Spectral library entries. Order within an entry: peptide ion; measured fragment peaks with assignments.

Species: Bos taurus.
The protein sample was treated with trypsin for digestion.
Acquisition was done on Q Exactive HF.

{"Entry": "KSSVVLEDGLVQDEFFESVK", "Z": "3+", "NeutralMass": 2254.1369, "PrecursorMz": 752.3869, "peaks": [[159.092,14],[163.087,16],[212.962,35],[212.983,12],[225.711,13],[228.133,11,"internal VQ"],[233.171,10],[247.458,10],[276.171,21],[304.163,13],[333.213,23,"y3"],[417.247,20],[462.257,24,"y4"],[501.297,21,"b5"],[555.757,25,"y9-H2O++"],[609.323,33,"y5"],[703.345,33],[756.386,20,"y6"],[873.453,42],[885.432,15,"y7"],[915.467,62,"b9"],[974.499,49],[1000.448,67,"y8"],[1010.557,17,"b10-H2O"],[1028.559,100,"b10"],[1087.581,17],[1111.495,34,"y9-NH3"],[1127.607,16],[1128.508,60,"y9"],[1200.662,23],[1227.598,22,"y10"],[1228.583,18],[2171.759,13]]}
Assignment confidence: 99%

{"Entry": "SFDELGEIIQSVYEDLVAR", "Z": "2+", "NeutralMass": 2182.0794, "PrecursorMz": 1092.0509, "peaks": [[160.346,7],[175.118,16,"y1"],[207.113,10,"a2"],[211.060,7],[212.971,20],[235.107,16,"b2"],[245.076,26,"internal DE"],[246.156,15,"y2"],[300.154,16,"internal ELG"],[345.224,10,"y3"],[350.134,25,"b3"],[358.161,19,"internal DEL"],[458.308,26,"y4"],[459.305,8],[461.166,11,"b4-H2O"],[470.223,8],[479.177,30,"b4"],[480.187,7],[547.239,14],[573.334,15,"y5"],[574.251,9,"b5-H2O"],[592.254,12,"b5"],[631.270,9,"b6-H2O"],[702.391,8],[732.327,7],[733.310,7],[760.313,16,"b7-H2O"],[778.324,20,"b7"],[804.845,7],[865.441,45,"y7"],[873.381,10],[891.406,18,"b8"],[956.421,7],[964.513,19,"y8"],[1028.541,7],[1051.536,56,"y9"],[1055.953,7],[1161.604,12],[1162.582,28,"y10-NH3"],[1163.552,10],[1179.592,67,"y10"],[1292.682,100,"y11"],[1405.764,46,"y12"],[1407.781,9],[1534.828,14],[1591.825,69,"y14"],[1593.811,10],[1704.869,10]]}
Assignment confidence: 99%